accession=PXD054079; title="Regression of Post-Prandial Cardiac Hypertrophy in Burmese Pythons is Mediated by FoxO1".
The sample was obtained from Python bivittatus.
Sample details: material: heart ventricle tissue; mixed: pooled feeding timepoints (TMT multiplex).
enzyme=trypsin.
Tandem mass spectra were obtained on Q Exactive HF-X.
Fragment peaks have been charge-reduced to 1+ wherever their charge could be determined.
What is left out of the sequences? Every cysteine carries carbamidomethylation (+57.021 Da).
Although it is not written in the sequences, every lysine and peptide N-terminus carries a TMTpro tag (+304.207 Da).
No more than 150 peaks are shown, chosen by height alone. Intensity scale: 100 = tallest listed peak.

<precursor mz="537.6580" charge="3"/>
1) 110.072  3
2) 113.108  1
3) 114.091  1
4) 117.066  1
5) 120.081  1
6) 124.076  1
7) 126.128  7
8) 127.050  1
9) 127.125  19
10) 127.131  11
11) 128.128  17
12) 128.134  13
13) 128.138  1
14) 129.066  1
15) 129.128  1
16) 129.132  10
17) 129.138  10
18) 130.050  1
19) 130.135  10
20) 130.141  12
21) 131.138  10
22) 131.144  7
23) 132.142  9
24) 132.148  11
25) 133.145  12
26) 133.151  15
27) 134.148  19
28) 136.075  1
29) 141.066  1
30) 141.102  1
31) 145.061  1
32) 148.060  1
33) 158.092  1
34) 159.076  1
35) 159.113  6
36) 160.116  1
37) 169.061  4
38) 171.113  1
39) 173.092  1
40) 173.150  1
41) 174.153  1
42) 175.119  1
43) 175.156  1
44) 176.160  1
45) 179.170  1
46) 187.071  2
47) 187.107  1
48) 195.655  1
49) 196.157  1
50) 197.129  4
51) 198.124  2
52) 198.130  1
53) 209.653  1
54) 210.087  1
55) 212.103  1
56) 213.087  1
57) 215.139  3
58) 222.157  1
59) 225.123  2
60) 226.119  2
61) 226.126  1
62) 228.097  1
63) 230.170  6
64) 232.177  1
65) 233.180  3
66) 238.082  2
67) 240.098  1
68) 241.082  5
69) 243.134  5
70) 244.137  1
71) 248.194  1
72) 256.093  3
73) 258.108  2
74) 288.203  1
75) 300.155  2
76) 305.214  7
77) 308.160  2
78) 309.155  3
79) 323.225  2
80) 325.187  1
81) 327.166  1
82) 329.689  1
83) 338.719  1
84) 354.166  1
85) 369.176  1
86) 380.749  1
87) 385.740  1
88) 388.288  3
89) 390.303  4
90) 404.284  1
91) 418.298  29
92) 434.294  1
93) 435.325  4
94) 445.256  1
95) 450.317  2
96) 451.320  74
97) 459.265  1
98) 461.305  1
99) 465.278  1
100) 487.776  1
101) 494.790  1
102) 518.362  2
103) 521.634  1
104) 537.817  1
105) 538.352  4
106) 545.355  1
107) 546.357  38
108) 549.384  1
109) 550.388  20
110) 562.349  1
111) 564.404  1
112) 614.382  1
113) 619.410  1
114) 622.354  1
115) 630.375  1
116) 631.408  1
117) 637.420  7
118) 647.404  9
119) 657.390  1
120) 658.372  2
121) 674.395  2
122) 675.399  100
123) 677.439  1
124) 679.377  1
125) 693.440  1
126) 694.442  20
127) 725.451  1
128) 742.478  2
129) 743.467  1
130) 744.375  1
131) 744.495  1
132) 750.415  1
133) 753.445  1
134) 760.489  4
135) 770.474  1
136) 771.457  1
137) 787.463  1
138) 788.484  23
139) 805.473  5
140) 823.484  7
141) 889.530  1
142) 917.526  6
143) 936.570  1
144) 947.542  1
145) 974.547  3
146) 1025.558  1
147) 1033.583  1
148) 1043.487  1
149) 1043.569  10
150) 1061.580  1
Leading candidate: LQELEGSVK
How sure: 0.99
Elemental formula: C59[13C]14H125N13[15N]4O22; Precursor error: -0.9 ppm; Explained intensity: 87%; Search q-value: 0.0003; Source protein: Myosin heavy chain, embryonic smooth muscle isoform (LOC103051967, A0A9F2NIG3); Protein positions: 204-212; Measured neutral mass: 1609.952 Da; Residues the ladder does not order: none
Peak identities: 451.320 [y1]; 550.388 [y2]; 637.420 [y3]; 694.442 [y4]; 823.484 [y5]; 936.570 [y6]; 418.298 [b1]; 546.357 [b2]; 675.399 [b3]; 788.484 [b4]; 917.526 [b5]; 974.547 [b6]; 1061.580 [b7]; 434.294 [y1-NH3]; 619.410 [y3-H2O]; 338.719 [y4-H2O 2+]; 805.473 [y5-H2O]; 657.390 [b3-H2O]; 658.372 [b3-NH3]; 770.474 [b4-H2O]; 771.457 [b4-NH3]; 1043.569 [b7-H2O]; 390.303 [a1]; 518.362 [a2]; 647.404 [a3]; 760.489 [a4]; 889.530 [a5]; 1033.583 [a7]; 117.066 [int. GS-CO]; 127.050 [int. GS-H2O]; 145.061 [int. GS]; 159.076 [int. EG-CO]; 159.113 [int. SV-CO]; 169.061 [int. EG-H2O]; 187.071 [int. EG]; 187.107 [int. SV]; 215.139 [int. EL-CO]; 225.123 [int. EL-H2O]; 240.098 [int. QE-H2O]; 243.134 [int. EL]; 258.108 [int. QE]; 300.155 [int. LEG]; 305.214 [whole tag]; 126.128 [reporter]; 127.125 [reporter]; 127.131 [reporter]; 128.128 [reporter]; 128.134 [reporter]; 128.138 [reporter]; 129.128 [reporter]; 129.132 [reporter]; 129.138 [reporter]; 130.135 [reporter]; 130.141 [reporter]; 131.138 [reporter]; 131.144 [reporter]; 132.142 [reporter]; 132.148 [reporter]; 133.145 [reporter]; 133.151 [reporter]; 134.148 [reporter]; 160.116 [int. SV-CO isotope]; 226.126 [int. EL-H2O isotope]; 244.137 [int. EL isotope]